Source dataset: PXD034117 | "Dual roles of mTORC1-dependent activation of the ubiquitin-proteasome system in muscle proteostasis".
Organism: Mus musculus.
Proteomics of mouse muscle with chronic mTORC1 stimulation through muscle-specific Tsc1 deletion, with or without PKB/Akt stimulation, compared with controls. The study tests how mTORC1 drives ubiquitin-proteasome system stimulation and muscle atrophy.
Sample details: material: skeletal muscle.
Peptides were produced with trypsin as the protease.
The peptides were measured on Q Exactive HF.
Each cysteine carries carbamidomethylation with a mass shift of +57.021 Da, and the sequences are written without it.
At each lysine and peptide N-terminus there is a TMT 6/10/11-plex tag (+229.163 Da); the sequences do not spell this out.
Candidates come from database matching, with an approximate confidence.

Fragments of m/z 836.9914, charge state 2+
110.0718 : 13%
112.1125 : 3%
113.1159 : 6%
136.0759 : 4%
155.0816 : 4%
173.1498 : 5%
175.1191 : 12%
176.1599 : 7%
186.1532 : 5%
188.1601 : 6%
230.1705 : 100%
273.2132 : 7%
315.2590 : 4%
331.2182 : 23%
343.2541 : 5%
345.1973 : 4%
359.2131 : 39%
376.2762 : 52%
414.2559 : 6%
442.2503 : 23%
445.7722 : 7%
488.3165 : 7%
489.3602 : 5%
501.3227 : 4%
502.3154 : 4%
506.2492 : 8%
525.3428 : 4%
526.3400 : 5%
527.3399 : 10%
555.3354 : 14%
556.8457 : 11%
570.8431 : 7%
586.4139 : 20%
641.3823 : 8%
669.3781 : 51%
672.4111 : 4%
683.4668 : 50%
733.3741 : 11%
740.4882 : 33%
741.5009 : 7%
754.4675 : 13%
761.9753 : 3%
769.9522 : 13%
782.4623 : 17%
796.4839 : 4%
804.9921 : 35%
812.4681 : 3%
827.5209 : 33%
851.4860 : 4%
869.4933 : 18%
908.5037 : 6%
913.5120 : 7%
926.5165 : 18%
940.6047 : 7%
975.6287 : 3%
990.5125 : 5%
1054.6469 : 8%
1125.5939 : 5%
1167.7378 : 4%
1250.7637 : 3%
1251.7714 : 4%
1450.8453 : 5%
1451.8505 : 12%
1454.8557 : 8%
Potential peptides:
- EM(ox)LNISGPPLK (prob. 99%)
Mods: oxidation on M2; Mass error: +2.8 ppm; Share of listed intensity explained: 69%; Bond coverage: 10 of 10; Species: Mus musculus
Matched peaks:
230.17: cleaved tag
376.28: y1
669.38: b4-CH4SO
683.47: y4
359.21: b1
804.99: precursor-CH4SO^2
827.52: y6
740.49: y5
331.22: a1
442.25: b2-CH4SO
586.41: y3
926.52: b7-CH4SO
869.49: b6-CH4SO
782.46: b5-CH4SO
555.34: b3-CH4SO
733.37: b4
506.25: b2
1054.65: y8
940.60: y7
489.36: y2
990.51: b7
1167.74: y9
1251.77: y10-CH4SO M+1
1250.76: y10-CH4SO